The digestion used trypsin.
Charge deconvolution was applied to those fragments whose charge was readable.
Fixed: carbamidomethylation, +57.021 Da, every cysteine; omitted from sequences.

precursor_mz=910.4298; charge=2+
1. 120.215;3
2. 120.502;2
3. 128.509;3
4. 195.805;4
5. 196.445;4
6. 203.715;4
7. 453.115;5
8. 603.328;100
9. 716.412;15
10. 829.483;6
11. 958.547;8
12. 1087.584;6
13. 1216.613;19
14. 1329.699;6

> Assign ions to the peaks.
y5: 603.328
y6: 716.412
y7: 829.483
y8: 958.547
y9: 1087.584
y10: 1216.613
y11: 1329.699

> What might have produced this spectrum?
1. NDCTLEEELLPPAYR (0.99)

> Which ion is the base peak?
m/z 603.328 = y5; the last 5 residues (PPAYR), charge 1+.

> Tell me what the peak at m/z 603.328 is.
At m/z 603.328: y5, corresponding to the last 5 residues (PPAYR), charge 1+.

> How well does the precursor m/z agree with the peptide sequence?
Since the calculated m/z is 910.4302, the error works out to -0.4 ppm.

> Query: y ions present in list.
y5, y6, y7, y8, y9, y10 and y11.